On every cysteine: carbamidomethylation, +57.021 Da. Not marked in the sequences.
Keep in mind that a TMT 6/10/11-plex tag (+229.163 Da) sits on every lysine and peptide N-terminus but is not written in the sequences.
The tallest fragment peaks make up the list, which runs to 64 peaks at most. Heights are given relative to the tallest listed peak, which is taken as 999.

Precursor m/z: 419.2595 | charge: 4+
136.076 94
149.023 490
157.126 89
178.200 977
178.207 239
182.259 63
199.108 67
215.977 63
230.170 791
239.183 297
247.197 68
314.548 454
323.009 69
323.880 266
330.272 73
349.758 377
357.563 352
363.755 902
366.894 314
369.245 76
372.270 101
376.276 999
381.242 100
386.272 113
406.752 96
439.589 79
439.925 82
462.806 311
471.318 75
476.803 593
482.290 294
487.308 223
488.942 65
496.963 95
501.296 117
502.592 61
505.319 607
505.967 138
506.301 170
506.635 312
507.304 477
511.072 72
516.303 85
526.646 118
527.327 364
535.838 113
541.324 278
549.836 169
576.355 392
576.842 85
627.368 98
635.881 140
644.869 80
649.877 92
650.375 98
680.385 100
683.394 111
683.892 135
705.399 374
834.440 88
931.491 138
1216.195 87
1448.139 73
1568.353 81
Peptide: RKPEEAEK
Confidence in the match: 99%
Not ruled out: none
Molecular formula: C65[13C]12H131N16[15N]3O21; Theoretical neutral mass: 1673.0081 Da; Error: +0.5 ppm; Intensity explained: 45%; Source protein: Probable JmjC domain-containing histone demethylation protein 2C (Jmjd1c, Q69ZK6); Taxon: Mus musculus; Order taken from the database: none
Fragment annotation: 376.276 = y1 | 363.755 = b2-NH3 2+ | 230.170 = cleaved tag | 505.319 = y2 | 476.803 = b4-NH3 2+ | 576.355 = y3 | 705.399 = y4 | 366.894 = b5 3+ | 541.324 = b5-NH3 2+ | 323.880 = b4 3+ | 487.308 = y2-H2O | 549.836 = b5 2+ | 931.491 = y6 | 386.272 = b1 | 372.270 = b2 2+ | 650.375 = b7 2+ iso1 | 649.877 = b7 2+ | 834.440 = y5 | 576.842 = b6-NH3 2+

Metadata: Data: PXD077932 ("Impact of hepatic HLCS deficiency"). Biological source: Mus musculus. Conditions of this sample: run type: fraction series; material: liver; genotype: Hlcs floxed; time: 24 h fasted; tmt mix: eGFP-injected control and iCre-injected Hlcs liver knockout; fraction: 3. Digestion of the proteins employed trypsin. The spectra come from Orbitrap Fusion Lumos, and fragmentation was by HCD.